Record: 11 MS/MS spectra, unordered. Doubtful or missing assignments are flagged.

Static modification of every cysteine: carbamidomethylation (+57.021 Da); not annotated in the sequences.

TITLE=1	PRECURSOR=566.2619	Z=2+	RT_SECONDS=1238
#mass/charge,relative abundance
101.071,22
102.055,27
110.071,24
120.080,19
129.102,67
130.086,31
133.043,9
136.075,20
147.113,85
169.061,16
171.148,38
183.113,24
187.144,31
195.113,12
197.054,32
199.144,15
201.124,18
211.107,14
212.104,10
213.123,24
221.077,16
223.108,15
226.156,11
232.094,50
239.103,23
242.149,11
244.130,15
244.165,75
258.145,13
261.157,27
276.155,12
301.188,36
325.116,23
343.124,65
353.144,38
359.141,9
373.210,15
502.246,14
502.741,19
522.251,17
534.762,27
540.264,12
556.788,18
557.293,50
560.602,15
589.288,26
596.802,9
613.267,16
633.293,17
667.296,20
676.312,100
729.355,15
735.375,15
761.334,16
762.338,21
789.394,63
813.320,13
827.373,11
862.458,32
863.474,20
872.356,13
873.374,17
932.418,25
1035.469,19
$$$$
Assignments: Q immonium at 101.07; E immonium at 102.06; y1-H2O+ at 129.10; y1-NH3+ at 130.09; y1+ at 147.11; y2-H2O+ at 226.16; y2+ at 244.17; y3+ at 373.21; y4+ at 502.25; y5+ at 589.29; b6-NH3+ at 613.27; y6+ at 676.31; y7+ at 789.39
Peptide call: [Carbamyl]-NGQISSEEPK
Match probability: 90%

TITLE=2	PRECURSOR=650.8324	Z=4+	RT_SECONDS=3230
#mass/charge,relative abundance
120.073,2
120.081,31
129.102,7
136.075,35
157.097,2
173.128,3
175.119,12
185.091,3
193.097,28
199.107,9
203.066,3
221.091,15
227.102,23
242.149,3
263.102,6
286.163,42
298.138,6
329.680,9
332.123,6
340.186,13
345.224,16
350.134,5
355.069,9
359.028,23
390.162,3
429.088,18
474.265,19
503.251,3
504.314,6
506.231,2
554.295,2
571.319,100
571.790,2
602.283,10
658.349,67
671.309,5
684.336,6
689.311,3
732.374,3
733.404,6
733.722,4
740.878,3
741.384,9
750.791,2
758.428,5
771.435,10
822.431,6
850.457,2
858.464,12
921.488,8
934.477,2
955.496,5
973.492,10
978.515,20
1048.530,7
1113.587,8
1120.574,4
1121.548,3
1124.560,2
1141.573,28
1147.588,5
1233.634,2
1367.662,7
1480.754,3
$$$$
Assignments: F immonium at 120.08; Y immonium at 136.08; int(SP-CO) at 157.10; y1+ at 175.12; int(SP) at 185.09; a2+ at 193.10; int(PE-CO) at 199.11; int(DS) at 203.07; b2+ at 221.09; int(PE) at 227.10; int(LQ) at 242.15; int(FD) at 263.10; y5++ at 286.16; int(PEA) at 298.14; y6++ at 329.68; int(FDS-H2O) at 332.12; int(PEL) at 340.19; y3+ at 345.22; int(FDS) at 350.13; int(YPE) at 390.16; y4+ at 474.27; int(YPEL) at 503.25; y5-NH3+ at 554.30; y5+ at 571.32; int(PELFD) at 602.28; y6+ at 658.35; b11++ at 684.34; int(PELFDS) at 689.31; b12-NH3++ at 732.37; b12++ at 740.88; y7+ at 771.44; b7+ at 850.46; y8+ at 858.46; y9+ at 973.49; b8+ at 978.52; a9+ at 1113.59; y10+ at 1120.57; b9-NH3+ at 1124.56; b9+ at 1141.57; y11+ at 1233.63; b11+ at 1367.66; b12+ at 1480.75
Peptide call: GYVNFRLQYPELFDSLSPEAVR
Match probability: 99%

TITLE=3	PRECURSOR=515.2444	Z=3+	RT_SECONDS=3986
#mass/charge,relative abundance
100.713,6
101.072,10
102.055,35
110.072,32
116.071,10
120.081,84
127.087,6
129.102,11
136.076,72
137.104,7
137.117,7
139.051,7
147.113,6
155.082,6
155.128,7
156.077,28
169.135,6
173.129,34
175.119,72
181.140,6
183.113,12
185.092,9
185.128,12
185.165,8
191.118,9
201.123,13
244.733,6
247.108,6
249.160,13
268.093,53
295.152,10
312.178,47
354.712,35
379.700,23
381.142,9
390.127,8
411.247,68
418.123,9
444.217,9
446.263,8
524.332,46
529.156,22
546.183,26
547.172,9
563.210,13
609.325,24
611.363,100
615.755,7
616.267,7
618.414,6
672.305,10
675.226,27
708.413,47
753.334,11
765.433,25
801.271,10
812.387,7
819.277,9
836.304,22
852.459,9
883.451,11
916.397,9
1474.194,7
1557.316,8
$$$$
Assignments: Q immonium at 101.07; E immonium at 102.06; H immonium at 110.07; int(GP-CO) at 127.09; Y immonium at 136.08; int(GP) at 155.08; int(SI-CO) at 173.13; y1+ at 175.12; int(SI-H2O) at 183.11; int(PS) at 185.09; int(SI) at 201.12; y2-NH3+ at 295.15; y2+ at 312.18; y6++ at 354.71; y3+ at 411.25; y4+ at 524.33; y5+ at 611.36; y6+ at 708.41; y7+ at 765.43; b7-NH3+ at 819.28; b7+ at 836.30
Peptide call: [Carbamyl]-QEYDEAGPSIVHR
Match probability: 99%

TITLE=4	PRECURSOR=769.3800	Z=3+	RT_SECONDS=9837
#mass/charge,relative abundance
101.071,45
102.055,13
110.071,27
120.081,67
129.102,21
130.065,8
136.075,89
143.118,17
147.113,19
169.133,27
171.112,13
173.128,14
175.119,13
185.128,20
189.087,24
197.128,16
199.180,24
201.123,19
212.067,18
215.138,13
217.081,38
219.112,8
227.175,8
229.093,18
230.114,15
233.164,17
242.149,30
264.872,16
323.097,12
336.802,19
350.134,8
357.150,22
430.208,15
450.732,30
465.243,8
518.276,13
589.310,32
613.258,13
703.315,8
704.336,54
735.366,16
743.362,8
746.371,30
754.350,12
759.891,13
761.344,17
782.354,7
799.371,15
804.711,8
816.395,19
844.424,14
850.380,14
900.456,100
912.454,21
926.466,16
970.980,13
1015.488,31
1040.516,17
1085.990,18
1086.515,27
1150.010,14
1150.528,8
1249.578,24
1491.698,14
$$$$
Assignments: Q immonium at 101.07; H immonium at 110.07; F immonium at 120.08; y1-H2O+ at 129.10; Y immonium at 136.08; y1+ at 147.11; int(PV-CO) at 169.13; int(AL) at 185.13; int(PV) at 197.13; int(LL-CO) at 199.18; y2-NH3+ at 201.12; b2-NH3+ at 212.07; int(LL) at 227.18; b2+ at 229.09; int(LQ) at 242.15; int(YAD) at 350.13; b3+ at 357.15; y8++ at 450.73; y4+ at 518.28; y5+ at 589.31; b6+ at 703.32; y6+ at 704.34; b7-NH3+ at 799.37; b7+ at 816.40; y8+ at 900.46; b8-NH3+ at 912.45; y9+ at 1015.49; b9-NH3+ at 1040.52; y10+ at 1086.52; y11+ at 1249.58
Peptide call: NNQFQALLQYADPVN[Deamidated]AHYAK
Match probability: 99%

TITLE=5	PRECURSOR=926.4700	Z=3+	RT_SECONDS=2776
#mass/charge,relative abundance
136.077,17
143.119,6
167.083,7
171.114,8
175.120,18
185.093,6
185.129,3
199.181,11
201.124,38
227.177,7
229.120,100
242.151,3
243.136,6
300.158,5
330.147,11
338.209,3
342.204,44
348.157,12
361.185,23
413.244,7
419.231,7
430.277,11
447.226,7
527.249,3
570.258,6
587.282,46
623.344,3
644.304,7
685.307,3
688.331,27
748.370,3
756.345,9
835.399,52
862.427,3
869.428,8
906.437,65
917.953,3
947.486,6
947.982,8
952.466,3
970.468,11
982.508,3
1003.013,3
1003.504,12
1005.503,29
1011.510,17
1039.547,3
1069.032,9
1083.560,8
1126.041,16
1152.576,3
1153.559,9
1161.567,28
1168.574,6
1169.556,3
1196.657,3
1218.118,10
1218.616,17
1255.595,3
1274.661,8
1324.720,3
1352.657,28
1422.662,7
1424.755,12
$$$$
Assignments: Y immonium at 136.08; int(VA-CO) at 143.12; int(PS-H2O) at 167.08; int(VA) at 171.11; y1+ at 175.12; int(PS) at 185.09; int(IA) at 185.13; int(II-CO) at 199.18; a2+ at 201.12; int(II) at 227.18; b2+ at 229.12; int(EI) at 243.14; int(PSY-H2O) at 330.15; b3+ at 342.20; int(PSY) at 348.16; y3+ at 361.19; int(VAFT) at 419.23; int(PSYV) at 447.23; y5-NH3+ at 570.26; y5+ at 587.28; b6-NH3+ at 623.34; y6+ at 688.33; y7+ at 835.40; y8+ at 906.44; y17++ at 947.49; y17++ isotope at 947.98; y9+ at 1005.50; y18++ at 1011.51; y19++ at 1069.03; y20++ at 1126.04; y21++ at 1161.57; y10+ at 1168.57; y22++ at 1218.12; y22++ isotope at 1218.62; y11+ at 1255.60; y23++ at 1274.66; y12+ at 1352.66; b13+ at 1424.76
Peptide call: VEIIANDQGNRITPSYVAFTPEGER picked at isotope +1
Match probability: 90%

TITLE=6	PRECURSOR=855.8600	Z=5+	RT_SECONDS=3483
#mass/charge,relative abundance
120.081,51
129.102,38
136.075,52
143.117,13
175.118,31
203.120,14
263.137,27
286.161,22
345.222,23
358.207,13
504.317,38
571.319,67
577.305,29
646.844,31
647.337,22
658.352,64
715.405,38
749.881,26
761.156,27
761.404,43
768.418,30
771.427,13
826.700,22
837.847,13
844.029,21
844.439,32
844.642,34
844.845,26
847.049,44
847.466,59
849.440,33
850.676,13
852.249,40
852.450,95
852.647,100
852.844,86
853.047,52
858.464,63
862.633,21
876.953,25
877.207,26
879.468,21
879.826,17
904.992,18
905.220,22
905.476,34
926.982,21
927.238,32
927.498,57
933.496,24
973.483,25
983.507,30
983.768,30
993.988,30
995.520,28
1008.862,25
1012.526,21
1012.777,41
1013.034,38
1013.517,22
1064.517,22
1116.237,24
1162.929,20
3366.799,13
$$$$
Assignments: F immonium at 120.08; Y immonium at 136.08; y1+ at 175.12; y5++ at 286.16; y3+ at 345.22; y5+ at 571.32; b11++ at 646.84; y6+ at 658.35; y7+ at 771.43; parent-NH3^5 at 852.25; parent-NH3^5 isotope at 852.45; parent-NH3^5 2nd isotope at 852.65; parent-NH3^5 3rd isotope at 852.84; y8+ at 858.46; y9+ at 973.48
Peptide call: ARKFNVGRAYELLRGYVNFRLQYPELFDSLSPEAVR picked at isotope +1
Match probability: 60%
Close rivals: none of these (40%)

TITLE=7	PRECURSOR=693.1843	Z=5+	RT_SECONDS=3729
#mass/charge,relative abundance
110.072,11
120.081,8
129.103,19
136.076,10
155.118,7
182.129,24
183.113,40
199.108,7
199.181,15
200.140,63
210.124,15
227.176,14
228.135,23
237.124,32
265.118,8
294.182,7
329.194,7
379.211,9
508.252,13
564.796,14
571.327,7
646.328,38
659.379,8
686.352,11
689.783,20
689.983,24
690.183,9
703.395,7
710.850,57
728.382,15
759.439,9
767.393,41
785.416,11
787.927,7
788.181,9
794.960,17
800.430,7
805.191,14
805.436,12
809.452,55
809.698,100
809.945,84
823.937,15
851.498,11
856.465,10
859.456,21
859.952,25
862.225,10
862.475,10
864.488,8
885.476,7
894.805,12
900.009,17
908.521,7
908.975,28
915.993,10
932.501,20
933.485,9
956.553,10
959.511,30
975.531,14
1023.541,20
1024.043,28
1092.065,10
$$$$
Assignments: H immonium at 110.07; Y immonium at 136.08; int(PT) at 199.11; int(II-CO) at 199.18; a2+ at 200.14; b2-H2O+ at 210.12; int(II) at 227.18; b2+ at 228.14; y6++ at 379.21; y8++ at 508.25; y9++ at 564.80; y10++ at 646.33; parent-NH3^5 at 689.78; parent-NH3^5 isotope at 689.98; parent-NH3^5 2nd isotope at 690.18; y11++ at 710.85; y18+++ at 728.38; y12++ at 767.39; y13++ at 823.94; y22+++ at 856.47; y14++ at 859.46; y14++ isotope at 859.95; b16-NH3++ at 864.49; y23+++ at 894.81; b17-NH3++ at 900.01; b17++ at 908.52; y15++ at 915.99; y24+++ at 932.50; b18-NH3++ at 956.55; y16++ at 959.51; y17++ at 1023.54; y17++ isotope at 1024.04; y18++ at 1092.07
Peptide call: QVPTLKIDGITIHQSLAIIEYLEEMRPTPR
Match probability: 99%

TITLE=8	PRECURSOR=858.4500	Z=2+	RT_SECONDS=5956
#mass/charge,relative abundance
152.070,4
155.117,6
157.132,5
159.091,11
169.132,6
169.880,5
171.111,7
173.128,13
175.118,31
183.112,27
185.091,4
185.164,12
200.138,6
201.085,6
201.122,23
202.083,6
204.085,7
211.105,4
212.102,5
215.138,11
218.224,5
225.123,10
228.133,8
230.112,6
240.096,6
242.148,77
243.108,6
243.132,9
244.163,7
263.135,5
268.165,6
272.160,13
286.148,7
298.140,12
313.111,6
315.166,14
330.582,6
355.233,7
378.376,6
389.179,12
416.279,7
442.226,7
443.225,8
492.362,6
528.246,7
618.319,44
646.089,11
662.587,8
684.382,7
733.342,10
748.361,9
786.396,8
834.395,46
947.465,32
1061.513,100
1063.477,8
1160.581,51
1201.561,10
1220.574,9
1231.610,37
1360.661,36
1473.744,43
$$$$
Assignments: int(AV) at 171.11; int(LS-CO) at 173.13; y1+ at 175.12; int(LS-H2O) at 183.11; int(NI-CO) at 200.14; int(EA) at 201.09; int(LS) at 201.12; int(IT) at 215.14; b2-NH3+ at 225.12; int(NI) at 228.13; b2+ at 242.15; int(LE) at 243.13; b3+ at 355.23; int(QLEA) at 442.23; y5+ at 618.32; y6+ at 733.34; y7+ at 834.40; y8+ at 947.47; y9+ at 1061.51; y10+ at 1160.58; y11+ at 1231.61; y12+ at 1360.66; y13+ at 1473.74
Peptide call: LQLEAVNITDLSENR picked at isotope +1
Match probability: 90%

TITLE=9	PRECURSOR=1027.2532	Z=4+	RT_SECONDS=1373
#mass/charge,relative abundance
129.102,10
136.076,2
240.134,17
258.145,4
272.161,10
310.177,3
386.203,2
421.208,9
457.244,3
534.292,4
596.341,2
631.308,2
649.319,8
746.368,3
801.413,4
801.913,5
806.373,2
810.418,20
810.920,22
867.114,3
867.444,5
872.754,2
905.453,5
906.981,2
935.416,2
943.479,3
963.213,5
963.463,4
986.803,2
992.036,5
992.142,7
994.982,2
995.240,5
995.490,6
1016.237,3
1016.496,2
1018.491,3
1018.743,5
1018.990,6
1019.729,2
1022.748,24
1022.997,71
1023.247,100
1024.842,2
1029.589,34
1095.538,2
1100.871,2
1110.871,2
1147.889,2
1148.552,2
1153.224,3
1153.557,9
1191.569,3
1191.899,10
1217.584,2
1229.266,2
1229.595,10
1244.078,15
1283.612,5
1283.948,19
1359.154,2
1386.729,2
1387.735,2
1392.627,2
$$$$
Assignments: y1-H2O+ at 129.10; Y immonium at 136.08; b2-H2O+ at 240.13; b2+ at 258.15; y2+ at 310.18; b3+ at 421.21; y3+ at 457.24; b4+ at 534.29; b5-H2O+ at 631.31; b5+ at 649.32; b12++ at 746.37; b13-H2O++ at 801.41; b13-H2O++ isotope at 801.91; y6+ at 806.37; b13++ at 810.42; b13++ isotope at 810.92; b21+++ at 867.11; b21+++ isotope at 867.44; b22+++ at 905.45; b15-NH3++ at 906.98; y7+ at 935.42; y32++++ at 994.98; y32++++ isotope at 995.24; y32++++ 2nd isotope at 995.49; parent-H2O++++ at 1022.75; parent-NH3++++ at 1023.00; parent-NH3++++ isotope at 1023.25; b27+++ at 1100.87; b9+ at 1148.55; y28+++ at 1153.22; y28+++ isotope at 1153.56; y29+++ at 1191.57; y29+++ isotope at 1191.90; y30+++ at 1229.27; y30+++ isotope at 1229.60; y20++ at 1244.08; y31+++ at 1283.61; y31+++ isotope at 1283.95; y11+ at 1392.63
Peptide call: EKYIDQEELNKTKPIWTRNPDDITNEEYGEFYK
Match probability: 90%

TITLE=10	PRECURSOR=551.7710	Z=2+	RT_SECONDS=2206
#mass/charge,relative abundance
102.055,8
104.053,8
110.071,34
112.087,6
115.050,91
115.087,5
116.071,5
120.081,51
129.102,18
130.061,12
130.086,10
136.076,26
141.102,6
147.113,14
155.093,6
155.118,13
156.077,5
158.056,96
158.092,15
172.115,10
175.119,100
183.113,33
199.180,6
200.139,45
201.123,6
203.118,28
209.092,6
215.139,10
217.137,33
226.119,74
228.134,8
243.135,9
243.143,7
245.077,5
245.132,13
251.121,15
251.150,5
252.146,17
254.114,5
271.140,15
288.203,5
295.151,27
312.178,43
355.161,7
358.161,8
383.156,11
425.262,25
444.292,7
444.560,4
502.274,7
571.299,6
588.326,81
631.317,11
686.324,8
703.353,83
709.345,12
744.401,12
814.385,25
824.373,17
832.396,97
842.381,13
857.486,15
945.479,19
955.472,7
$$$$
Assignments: E immonium at 102.06; H immonium at 110.07; R-NH3 immonium at 112.09; a1+ at 130.06; Y immonium at 136.08; b1+ at 158.06; y1-NH3+ at 158.09; y1+ at 175.12; int(IE-CO) at 215.14; int(IE) at 243.14; a2+ at 243.14; int(ED) at 245.08; int(IH) at 251.15; b2-NH3+ at 254.11; b2+ at 271.14; y2-NH3+ at 295.15; y2+ at 312.18; int(IED) at 358.16; b3-NH3+ at 383.16; y3+ at 425.26; y4-NH3+ at 571.30; y4+ at 588.33; y5-NH3+ at 686.32; y5+ at 703.35; y6-H2O+ at 814.39; y6+ at 832.40; y7+ at 945.48
Peptide call: [Carbamyl]-NIEDYIHR
Match probability: 99%

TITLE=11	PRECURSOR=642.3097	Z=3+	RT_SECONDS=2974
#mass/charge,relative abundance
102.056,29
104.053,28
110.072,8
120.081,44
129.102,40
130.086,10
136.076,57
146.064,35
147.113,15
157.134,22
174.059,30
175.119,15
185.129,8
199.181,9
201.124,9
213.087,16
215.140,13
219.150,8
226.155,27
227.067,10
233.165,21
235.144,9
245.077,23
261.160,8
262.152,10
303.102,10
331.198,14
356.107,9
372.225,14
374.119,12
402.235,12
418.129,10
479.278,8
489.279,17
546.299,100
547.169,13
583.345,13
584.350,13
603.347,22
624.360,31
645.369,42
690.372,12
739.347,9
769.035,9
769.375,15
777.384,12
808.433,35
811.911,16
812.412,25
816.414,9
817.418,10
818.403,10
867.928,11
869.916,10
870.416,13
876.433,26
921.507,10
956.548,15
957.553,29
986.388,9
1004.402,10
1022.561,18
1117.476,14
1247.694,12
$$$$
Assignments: E immonium at 102.06; M immonium at 104.05; Y immonium at 136.08; a1+ at 146.06; b1+ at 174.06; y1+ at 175.12; int(LS) at 201.12; int(TL) at 215.14; int(PK) at 226.16; int(ED-H2O) at 227.07; int(ED) at 245.08; y2+ at 262.15; b2+ at 303.10; int(EDE-H2O) at 356.11; int(EDE) at 374.12; b3+ at 418.13; y4+ at 489.28; y5+ at 546.30; b4+ at 547.17; int(PKTLY) at 603.35; y11++ at 624.36; y6+ at 645.37; y7+ at 808.43; y14++ at 811.91; y14++ isotope at 812.41; y15-NH3++ at 867.93; y15++ at 876.43; y8+ at 921.51; b8-H2O+ at 986.39; b8+ at 1004.40; y9+ at 1022.56; b9+ at 1117.48; y11+ at 1247.69
Peptide call: [Acetyl]-MEDEMPKTLYVGNLSR
Match probability: 99%

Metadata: The sample originates from Homo sapiens. Cleaved with trypsin. Peptides were fragmented with HCD.